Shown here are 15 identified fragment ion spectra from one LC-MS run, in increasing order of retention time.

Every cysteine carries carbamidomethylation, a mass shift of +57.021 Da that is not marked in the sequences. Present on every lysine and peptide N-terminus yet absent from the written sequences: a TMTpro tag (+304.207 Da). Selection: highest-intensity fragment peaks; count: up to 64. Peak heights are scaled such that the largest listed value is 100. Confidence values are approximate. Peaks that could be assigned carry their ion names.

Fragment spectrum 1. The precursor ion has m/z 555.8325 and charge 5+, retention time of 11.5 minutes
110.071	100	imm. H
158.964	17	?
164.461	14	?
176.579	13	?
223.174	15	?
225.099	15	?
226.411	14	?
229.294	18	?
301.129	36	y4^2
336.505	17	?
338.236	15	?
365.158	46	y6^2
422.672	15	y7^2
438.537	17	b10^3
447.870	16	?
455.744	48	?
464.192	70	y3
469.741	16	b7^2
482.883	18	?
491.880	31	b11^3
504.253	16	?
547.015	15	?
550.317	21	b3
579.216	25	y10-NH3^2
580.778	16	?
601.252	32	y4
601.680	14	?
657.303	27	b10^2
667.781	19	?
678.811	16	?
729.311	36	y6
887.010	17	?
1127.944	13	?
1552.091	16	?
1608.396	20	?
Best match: STGHGGHCTNCQDNTDGAHCER (strong)
Theoretical neutral mass: 2774.1264 Da; Share of listed intensity explained: 55%; Bond coverage: 8 of 21; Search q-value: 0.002; Order taken from the database: S1-G3, H4-H7, C8-N10, Q12-T15, G17-A18, C20-R22

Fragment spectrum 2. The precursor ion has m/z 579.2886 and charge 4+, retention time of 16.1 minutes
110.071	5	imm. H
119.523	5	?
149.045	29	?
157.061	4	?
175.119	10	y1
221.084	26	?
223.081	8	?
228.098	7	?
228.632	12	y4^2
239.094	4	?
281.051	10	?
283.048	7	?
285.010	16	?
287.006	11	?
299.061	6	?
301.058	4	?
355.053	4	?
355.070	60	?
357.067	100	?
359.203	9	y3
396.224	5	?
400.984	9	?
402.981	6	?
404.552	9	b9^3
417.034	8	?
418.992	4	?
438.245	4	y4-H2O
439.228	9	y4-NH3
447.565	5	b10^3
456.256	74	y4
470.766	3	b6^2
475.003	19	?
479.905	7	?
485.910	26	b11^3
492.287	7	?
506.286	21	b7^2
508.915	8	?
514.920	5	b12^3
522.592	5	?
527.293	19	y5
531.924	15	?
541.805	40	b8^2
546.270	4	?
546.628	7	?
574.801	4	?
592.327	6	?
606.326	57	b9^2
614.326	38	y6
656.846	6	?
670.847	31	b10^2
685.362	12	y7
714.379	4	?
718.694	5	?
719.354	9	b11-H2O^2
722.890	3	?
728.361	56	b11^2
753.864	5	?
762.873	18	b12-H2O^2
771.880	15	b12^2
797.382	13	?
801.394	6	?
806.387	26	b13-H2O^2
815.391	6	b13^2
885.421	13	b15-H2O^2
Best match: RTPHSGAAEEDSSASAPPSR (very strong)
Theoretical neutral mass: 2313.1270 Da; Share of listed intensity explained: 54%; Bond coverage: 13 of 19; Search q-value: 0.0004; Order taken from the database: R1-G6, P18-S19

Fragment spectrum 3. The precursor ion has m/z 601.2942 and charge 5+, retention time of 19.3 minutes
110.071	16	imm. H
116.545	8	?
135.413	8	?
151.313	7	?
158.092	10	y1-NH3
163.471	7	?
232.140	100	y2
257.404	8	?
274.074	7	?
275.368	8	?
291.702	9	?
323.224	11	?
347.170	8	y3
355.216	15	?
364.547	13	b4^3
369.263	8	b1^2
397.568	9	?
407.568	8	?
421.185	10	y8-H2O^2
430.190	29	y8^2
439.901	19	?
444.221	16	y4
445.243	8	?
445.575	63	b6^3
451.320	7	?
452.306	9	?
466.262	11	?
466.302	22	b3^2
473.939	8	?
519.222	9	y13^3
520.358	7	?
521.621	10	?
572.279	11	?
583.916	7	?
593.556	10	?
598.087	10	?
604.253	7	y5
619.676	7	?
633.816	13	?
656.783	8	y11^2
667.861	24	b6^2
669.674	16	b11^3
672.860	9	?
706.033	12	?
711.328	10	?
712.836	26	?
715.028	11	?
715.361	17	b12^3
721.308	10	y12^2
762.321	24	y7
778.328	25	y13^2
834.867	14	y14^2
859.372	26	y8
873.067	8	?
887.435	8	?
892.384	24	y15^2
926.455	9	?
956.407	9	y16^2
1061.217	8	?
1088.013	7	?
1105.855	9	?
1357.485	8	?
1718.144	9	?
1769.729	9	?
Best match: KGHCQDINECRHPGTCPDGR (very strong)
Theoretical neutral mass: 3001.4315 Da; Share of listed intensity explained: 57%; Bond coverage: 15 of 19; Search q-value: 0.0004; Order taken from the database: G2-H3, C10-R11, G14-T15, G19-R20

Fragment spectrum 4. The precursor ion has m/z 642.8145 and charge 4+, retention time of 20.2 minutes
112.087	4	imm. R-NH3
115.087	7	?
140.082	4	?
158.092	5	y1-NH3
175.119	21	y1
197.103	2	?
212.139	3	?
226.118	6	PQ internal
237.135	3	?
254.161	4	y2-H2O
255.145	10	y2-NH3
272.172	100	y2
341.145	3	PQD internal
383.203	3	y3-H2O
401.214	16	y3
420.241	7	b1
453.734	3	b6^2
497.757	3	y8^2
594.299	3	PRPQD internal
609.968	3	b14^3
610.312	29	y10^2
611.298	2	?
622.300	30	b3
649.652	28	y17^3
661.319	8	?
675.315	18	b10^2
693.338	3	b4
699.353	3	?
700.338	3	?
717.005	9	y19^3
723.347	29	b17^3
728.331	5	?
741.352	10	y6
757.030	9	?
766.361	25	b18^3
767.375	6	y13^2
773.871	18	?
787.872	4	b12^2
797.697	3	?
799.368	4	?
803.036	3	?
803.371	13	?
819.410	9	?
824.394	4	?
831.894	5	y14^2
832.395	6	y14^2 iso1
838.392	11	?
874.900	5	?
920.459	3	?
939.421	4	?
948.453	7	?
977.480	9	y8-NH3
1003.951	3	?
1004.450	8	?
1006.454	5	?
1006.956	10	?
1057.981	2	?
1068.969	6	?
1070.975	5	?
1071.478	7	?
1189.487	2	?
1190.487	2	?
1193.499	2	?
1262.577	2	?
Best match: DSDAGREGQEPQPRPQDEPR (very strong)
Theoretical neutral mass: 2567.2285 Da; Share of listed intensity explained: 68%; Bond coverage: 11 of 19; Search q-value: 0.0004; Order taken from the database: S2-D3, G5-R6, G8-E10, P11-Q12, P13-R14, P15-D17

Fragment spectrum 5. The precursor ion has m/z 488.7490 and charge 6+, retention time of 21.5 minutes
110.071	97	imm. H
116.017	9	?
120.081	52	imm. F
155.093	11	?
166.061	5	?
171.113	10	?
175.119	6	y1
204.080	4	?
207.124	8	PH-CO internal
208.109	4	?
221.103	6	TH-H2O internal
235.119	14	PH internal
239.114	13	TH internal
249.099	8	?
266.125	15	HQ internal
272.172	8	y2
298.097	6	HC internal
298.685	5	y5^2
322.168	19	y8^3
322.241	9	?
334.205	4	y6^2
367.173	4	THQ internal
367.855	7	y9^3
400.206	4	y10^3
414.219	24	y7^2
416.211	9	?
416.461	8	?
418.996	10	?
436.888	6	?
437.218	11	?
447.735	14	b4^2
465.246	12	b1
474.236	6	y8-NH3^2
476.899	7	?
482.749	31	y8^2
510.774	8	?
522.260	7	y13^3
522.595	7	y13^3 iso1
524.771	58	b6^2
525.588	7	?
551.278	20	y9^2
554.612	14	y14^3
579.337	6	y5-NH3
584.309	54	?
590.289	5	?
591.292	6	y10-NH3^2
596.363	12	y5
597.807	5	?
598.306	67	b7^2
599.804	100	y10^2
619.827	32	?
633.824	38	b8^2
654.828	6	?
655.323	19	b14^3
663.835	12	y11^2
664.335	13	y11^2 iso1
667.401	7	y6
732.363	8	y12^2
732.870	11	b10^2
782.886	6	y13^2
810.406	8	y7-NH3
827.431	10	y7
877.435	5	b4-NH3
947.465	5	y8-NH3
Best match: CICRPGFAPTHQPHHCAPARPR (very strong)
Theoretical neutral mass: 2926.4451 Da; Share of listed intensity explained: 78%; Bond coverage: 16 of 21; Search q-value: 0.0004; Order taken from the database: I2-R4, P5-G6, P18-R20

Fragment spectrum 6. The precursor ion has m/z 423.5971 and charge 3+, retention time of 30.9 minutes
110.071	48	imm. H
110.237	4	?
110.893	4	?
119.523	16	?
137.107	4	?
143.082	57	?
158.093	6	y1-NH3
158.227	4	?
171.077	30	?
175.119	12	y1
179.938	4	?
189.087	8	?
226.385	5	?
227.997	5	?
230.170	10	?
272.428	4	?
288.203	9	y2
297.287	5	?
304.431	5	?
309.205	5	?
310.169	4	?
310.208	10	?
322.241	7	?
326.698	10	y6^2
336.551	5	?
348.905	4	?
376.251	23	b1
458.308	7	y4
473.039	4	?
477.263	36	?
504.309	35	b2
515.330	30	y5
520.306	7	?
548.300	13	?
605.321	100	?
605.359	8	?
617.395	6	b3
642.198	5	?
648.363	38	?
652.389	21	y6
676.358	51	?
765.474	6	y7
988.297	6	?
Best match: AQIHGGILR (very strong)
Theoretical neutral mass: 1267.7685 Da; Share of listed intensity explained: 31%; Bond coverage: 7 of 8; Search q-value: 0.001; Order taken from the database: G6-I7

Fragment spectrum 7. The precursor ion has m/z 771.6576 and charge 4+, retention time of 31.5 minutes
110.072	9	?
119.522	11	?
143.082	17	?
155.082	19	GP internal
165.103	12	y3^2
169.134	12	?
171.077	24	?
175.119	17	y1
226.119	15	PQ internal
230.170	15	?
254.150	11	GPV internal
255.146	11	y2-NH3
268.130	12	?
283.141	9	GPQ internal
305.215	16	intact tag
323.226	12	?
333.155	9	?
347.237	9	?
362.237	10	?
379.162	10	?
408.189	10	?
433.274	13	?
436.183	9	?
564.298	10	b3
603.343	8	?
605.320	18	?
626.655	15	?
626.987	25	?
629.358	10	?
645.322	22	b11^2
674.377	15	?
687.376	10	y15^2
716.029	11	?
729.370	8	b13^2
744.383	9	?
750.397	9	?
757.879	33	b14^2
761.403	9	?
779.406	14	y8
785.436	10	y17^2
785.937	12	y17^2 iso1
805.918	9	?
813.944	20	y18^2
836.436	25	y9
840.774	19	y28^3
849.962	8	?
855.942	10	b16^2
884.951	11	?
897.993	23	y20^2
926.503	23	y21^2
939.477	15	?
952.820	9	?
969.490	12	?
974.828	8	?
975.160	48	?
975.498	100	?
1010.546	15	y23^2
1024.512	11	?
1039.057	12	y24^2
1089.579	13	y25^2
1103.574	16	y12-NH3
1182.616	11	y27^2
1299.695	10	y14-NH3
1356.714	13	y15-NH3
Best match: SGDRGETGPAGPAGPVGPVGARGPAGPQGPR (strong)
Theoretical neutral mass: 3082.5981 Da; Share of listed intensity explained: 45%; Bond coverage: 14 of 30; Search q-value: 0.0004; Order taken from the database: S1-D3, G5-E6, P9-A10, P12-A13, P15-V16, G17-R22, P24-Q28, G29-P30

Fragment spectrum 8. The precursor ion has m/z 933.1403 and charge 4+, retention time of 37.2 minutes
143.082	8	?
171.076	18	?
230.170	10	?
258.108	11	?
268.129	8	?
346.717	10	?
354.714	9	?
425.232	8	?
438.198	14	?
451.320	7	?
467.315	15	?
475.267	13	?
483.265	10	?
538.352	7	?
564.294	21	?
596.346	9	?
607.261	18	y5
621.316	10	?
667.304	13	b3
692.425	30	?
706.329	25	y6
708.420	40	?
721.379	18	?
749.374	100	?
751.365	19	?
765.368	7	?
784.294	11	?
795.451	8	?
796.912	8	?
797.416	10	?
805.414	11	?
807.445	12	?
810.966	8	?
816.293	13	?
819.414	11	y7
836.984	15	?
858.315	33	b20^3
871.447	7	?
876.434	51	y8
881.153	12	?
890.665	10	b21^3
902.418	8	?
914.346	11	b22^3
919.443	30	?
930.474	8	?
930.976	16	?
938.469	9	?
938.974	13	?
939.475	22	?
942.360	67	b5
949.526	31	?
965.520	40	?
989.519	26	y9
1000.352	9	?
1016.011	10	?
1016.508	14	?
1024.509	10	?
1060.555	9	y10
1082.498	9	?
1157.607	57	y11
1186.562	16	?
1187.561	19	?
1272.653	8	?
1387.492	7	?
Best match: SCDCDPM(ox)GSQDGGRCDSHDDPALGLVSGQCR (strong)
Theoretical neutral mass: 3728.5303 Da; Share of listed intensity explained: 29%; Bond coverage: 9 of 30; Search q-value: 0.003; Order taken from the database: S1-D3, C4-D5, P6-D20, S27-R31

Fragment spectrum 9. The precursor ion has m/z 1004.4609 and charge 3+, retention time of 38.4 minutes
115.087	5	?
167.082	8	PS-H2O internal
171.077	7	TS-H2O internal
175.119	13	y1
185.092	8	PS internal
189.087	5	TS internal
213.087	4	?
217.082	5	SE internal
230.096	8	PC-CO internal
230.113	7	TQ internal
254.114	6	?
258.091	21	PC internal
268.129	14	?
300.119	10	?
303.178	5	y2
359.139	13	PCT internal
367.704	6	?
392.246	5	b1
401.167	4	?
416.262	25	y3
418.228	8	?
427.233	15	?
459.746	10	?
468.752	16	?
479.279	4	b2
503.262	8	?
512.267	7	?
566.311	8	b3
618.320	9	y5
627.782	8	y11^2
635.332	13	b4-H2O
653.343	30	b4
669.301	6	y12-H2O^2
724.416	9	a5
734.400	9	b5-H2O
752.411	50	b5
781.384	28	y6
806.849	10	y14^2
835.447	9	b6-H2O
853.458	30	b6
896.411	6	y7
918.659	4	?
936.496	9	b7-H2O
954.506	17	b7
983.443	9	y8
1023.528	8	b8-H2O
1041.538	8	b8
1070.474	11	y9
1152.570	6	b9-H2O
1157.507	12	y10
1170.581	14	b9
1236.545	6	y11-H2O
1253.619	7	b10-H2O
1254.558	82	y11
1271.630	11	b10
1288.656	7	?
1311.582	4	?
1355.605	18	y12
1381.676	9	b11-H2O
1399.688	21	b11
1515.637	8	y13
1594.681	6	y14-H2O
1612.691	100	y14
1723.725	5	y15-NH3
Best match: SSSSVTTSETQPCTPSSSDYSDLQR (very strong)
Theoretical neutral mass: 3010.3634 Da; Share of listed intensity explained: 85%; Bond coverage: 23 of 24; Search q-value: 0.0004; Order taken from the database: S21-D22

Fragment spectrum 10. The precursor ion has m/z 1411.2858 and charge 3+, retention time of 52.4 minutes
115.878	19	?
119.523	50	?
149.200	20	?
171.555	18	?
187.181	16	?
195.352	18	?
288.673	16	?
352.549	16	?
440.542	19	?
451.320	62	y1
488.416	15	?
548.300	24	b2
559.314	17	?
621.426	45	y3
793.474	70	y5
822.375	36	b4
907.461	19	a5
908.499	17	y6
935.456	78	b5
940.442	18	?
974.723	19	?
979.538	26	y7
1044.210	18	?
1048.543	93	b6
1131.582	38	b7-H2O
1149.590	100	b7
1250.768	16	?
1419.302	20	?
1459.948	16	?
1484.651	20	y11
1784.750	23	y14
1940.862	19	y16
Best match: QDNCLLTPNSGQEDADNDGVGDQCDDDADGDGIK (strong)
Theoretical neutral mass: 4230.8323 Da; Share of listed intensity explained: 67%; Bond coverage: 13 of 33; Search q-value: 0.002; Order taken from the database: Q1-D2, N3-C4, P8-D18, G19-V20, G21-Q23, C24-D27, G30-D31, G32-I33

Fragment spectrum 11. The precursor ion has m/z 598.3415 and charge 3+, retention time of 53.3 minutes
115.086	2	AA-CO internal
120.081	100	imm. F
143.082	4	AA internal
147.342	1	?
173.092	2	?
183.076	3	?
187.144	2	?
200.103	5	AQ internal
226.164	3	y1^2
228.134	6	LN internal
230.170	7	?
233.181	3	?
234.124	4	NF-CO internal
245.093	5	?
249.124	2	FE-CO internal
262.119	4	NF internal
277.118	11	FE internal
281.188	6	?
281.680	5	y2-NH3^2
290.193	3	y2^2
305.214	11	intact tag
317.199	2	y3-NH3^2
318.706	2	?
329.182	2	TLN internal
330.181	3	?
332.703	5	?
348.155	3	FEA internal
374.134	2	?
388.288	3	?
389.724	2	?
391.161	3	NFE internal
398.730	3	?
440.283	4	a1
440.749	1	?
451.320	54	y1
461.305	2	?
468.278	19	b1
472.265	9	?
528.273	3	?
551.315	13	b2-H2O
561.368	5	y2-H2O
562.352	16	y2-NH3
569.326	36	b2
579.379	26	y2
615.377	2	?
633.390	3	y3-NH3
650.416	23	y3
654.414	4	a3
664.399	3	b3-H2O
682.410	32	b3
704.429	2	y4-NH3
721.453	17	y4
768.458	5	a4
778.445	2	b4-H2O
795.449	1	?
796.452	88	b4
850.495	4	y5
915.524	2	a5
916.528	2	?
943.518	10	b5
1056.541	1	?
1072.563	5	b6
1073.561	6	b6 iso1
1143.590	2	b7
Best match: YTLNFEAAQK (very strong)
Theoretical neutral mass: 1792.0016 Da; Share of listed intensity explained: 89%; Bond coverage: 9 of 9; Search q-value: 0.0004; Order taken from the database: none

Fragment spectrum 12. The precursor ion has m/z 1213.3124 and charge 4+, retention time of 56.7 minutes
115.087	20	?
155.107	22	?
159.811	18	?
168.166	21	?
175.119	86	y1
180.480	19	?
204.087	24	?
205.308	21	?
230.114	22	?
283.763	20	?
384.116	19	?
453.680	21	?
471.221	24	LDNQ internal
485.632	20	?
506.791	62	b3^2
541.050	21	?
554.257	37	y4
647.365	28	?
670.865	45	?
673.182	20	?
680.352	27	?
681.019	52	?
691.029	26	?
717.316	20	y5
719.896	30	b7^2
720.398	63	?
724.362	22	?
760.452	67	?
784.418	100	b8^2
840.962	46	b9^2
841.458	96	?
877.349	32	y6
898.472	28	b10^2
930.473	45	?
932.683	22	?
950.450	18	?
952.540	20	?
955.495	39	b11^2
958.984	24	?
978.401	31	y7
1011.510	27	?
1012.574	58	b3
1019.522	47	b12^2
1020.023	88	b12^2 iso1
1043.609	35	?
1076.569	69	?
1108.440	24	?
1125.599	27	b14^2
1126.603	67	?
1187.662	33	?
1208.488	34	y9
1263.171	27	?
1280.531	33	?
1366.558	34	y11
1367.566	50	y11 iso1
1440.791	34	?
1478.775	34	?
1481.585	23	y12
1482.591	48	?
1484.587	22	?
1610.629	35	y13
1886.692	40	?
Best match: KCDPTEVELDNQIVTATQSNICDEDSATETCYTYDR (strong)
Theoretical neutral mass: 4849.2138 Da; Share of listed intensity explained: 41%; Bond coverage: 17 of 35; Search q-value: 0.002; Order taken from the database: K1-D3, P4-V7, I13-V14, T15-D23, S26-A27, T28-E29, T33-D35

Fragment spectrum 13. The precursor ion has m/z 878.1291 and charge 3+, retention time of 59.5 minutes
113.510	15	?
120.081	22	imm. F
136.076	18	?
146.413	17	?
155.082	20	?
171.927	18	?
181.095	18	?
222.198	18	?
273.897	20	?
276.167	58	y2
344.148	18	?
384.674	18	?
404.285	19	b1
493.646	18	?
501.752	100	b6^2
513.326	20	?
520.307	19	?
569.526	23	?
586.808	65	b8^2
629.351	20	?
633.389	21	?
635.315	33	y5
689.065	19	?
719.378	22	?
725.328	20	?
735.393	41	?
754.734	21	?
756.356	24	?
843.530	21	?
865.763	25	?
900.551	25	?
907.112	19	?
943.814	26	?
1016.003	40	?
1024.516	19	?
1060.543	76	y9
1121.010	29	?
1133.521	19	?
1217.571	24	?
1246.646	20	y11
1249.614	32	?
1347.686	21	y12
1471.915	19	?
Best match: VVHCSDLGLTSVPTNIPFDTR (strong)
Theoretical neutral mass: 2631.3651 Da; Share of listed intensity explained: 36%; Bond coverage: 8 of 20; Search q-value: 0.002; Order taken from the database: V2-D6, L7-G8, S11-V12, P13-I16, P17-D19, T20-R21

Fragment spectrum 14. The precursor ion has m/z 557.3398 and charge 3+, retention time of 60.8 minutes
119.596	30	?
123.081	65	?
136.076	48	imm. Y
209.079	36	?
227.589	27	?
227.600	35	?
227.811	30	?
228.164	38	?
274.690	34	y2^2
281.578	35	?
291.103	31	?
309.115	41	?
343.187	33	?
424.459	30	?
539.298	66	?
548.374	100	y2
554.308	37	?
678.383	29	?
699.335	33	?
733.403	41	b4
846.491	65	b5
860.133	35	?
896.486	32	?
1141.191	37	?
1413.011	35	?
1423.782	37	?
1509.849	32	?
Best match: EIGELYLPK (strong)
Theoretical neutral mass: 1668.9948 Da; Share of listed intensity explained: 26%; Bond coverage: 3 of 8; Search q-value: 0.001; Order taken from the database: E1-E4, Y6-L7, P8-K9

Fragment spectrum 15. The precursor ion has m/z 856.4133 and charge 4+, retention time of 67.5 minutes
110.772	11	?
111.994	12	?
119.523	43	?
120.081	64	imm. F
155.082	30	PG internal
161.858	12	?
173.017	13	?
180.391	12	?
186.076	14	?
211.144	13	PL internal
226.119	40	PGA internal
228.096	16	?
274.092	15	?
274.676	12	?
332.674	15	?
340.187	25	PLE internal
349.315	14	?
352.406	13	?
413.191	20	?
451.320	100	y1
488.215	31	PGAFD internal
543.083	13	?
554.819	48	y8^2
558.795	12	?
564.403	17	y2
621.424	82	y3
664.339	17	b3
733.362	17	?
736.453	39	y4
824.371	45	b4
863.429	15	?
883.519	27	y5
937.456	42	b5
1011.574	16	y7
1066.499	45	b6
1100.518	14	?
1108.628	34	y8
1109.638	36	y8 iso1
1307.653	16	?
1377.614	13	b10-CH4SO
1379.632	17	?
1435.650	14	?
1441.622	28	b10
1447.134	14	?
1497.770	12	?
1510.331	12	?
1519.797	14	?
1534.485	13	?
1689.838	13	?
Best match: NMNCIEM(ox)GGNPLENSGFEPGAFDGLK (strong)
Theoretical neutral mass: 3421.6238 Da; Share of listed intensity explained: 66%; Bond coverage: 12 of 25; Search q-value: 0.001; Order taken from the database: N1-N3, M7-N10, P11-E18, G20-A21

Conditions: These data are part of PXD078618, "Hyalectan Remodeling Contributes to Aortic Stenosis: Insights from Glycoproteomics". The sample is from Homo sapiens. Recorded for this sample: material: aortic valve leaflet; extract: guanidine HCl extract, glycopeptide enriched (HILIC-Z); multiplexed groups: control valve, noncalcified and calcified regions of diseased valve, pooled reference. Digest: trypsin. Data were collected with HCD fragmentation on Orbitrap Ascend.